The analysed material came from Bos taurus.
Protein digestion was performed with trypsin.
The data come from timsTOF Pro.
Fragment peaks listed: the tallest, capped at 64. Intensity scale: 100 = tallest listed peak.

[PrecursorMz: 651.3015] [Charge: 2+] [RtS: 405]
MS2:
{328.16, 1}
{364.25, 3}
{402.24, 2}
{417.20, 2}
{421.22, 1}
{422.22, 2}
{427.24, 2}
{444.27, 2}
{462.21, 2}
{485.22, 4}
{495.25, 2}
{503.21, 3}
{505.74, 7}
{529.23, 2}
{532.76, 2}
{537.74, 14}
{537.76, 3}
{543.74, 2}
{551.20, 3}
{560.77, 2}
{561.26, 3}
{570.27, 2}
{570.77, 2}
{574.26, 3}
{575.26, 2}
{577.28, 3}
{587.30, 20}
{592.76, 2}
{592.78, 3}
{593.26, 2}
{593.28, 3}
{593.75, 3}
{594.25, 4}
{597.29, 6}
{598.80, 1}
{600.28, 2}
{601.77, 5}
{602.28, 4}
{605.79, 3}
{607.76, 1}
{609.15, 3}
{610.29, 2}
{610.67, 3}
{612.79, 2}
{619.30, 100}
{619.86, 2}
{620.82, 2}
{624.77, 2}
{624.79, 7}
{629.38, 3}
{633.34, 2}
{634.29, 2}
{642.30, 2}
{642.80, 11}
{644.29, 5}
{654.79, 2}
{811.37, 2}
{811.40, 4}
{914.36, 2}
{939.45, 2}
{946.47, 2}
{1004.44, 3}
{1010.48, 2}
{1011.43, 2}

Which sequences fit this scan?
1. VQAQM[Oxidation]KDYM[Oxidation]R (98%)

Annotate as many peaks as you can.
485.22 y3, 537.74 y8^2, 601.77 y9^2, 427.24 b4, 574.26 b5, 811.37 y6-CH4SO, 1010.48 y8-CH4SO, 505.74 y8-CH4SO^2, 529.23 y8-NH3^2, 592.76 y9-H2O^2, 593.26 y9-NH3^2, 619.30 p-CH4SO^2, 642.30 p-H2O^2, 642.80 p-NH3^2

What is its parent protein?
Myosin-9 (MYH9, F1MQ37), residues 1643 to 1652; number of other genes with the same peptide: 1.

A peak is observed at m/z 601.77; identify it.
The identity of the m/z 601.77 peak is y9^2: the last 9 residues (QAQMKDYMR), charge 2+.

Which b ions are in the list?
b4 and b5.